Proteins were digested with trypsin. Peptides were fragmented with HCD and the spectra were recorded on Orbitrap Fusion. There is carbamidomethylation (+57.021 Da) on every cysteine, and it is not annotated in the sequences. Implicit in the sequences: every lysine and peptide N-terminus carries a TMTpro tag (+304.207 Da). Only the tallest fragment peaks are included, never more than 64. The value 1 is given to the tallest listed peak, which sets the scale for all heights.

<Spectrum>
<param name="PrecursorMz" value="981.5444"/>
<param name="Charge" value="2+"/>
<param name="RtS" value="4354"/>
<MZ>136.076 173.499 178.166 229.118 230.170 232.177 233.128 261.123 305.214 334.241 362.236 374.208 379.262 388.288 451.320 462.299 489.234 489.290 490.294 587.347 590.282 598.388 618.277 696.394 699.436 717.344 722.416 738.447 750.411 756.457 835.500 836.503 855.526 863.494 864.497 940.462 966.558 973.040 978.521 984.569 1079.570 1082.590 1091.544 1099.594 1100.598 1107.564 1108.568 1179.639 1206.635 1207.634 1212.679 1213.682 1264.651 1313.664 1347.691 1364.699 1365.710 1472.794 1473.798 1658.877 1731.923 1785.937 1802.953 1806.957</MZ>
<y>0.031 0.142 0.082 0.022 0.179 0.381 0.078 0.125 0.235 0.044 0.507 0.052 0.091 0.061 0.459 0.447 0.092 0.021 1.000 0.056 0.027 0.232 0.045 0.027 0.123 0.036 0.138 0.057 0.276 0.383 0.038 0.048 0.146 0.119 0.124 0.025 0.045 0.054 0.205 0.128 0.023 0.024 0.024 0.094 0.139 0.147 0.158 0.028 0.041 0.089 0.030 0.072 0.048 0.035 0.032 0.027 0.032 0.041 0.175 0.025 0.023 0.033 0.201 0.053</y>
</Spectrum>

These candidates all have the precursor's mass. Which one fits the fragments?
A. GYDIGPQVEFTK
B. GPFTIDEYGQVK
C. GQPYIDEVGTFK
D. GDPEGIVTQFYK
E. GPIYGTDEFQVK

Answer: C

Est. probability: 0.99
Fragment ions:
451.320,y1+
598.388,y2+
699.436,y3+
756.457,y4+
855.526,y5+
984.569,y6+
1099.594,y7+
1212.679,y8+
1472.794,y10+
362.236,b1+
490.294,b2+
587.347,b3+
750.411,b4+
863.494,b5+
978.521,b6+
1107.564,b7+
1206.635,b8+
1364.699,b10+
738.447,y4-H2O+
966.558,y6-H2O+
334.241,a1+
462.299,a2+
722.416,a4+
835.500,a5+
1079.570,a7+
973.040,precursor-NH3++
229.118,int(ID)
233.128,int(PY-CO)
261.123,int(PY)
374.208,int(PYI)
489.234,int(PYID)
618.277,int(PYIDE)
717.344,int(PYIDEV)
136.076,imm Y
305.214,intact tag
864.497,b5+ isotope
1108.568,b7+ isotope
1365.710,b10+ isotope